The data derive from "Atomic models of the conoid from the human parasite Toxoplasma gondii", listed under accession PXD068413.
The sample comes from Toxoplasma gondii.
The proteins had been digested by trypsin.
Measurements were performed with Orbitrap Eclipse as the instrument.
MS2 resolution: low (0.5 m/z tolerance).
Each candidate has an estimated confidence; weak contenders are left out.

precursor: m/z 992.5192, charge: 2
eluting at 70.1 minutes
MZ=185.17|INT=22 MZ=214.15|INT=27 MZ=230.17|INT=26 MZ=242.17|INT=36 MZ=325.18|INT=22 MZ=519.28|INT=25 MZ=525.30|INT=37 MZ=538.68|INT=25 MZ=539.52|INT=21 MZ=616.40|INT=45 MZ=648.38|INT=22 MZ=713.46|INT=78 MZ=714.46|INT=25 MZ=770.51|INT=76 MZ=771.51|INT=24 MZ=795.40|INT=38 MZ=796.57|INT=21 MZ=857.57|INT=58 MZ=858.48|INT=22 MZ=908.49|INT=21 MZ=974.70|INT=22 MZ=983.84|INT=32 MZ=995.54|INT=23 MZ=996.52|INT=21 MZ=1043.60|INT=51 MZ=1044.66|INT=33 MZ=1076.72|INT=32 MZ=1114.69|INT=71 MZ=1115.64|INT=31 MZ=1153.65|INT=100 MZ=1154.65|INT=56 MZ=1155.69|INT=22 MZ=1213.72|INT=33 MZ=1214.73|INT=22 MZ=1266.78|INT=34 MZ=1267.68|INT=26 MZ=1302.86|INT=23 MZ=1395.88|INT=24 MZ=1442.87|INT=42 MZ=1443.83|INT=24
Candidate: QLTQATQVAWSGPPPGFAK (prob. 0.98)
PTMs: none; Formula: C91H138N24O26; Error: +1.2 ppm; Source protein: Perforin-like protein PLP1 (PLP1, S8F8Y9); Species: Toxoplasma gondii; Precursor neutral mass: 1983.024 Da; Order taken from the database: Q1-L2, T3-A5, T6-Q7, P15-K19
Explained peaks: a2 at 214.15, b2 at 242.17, b3-H2O at 325.18, y5 at 519.28, b5-NH3 at 525.30, y6 at 616.40, y7 at 713.46, y7 M+1 at 714.46, y8 at 770.51, b7 at 771.51, y9 at 857.57, y9 M+1 at 858.48, prec-H2O 2+ at 983.84, y10 at 1043.60, y10 M+1 at 1044.66, y11 at 1114.69, y11 M+1 at 1115.64, y12 at 1213.72, b11 at 1214.73, y14 at 1442.87, y14 M+1 at 1443.83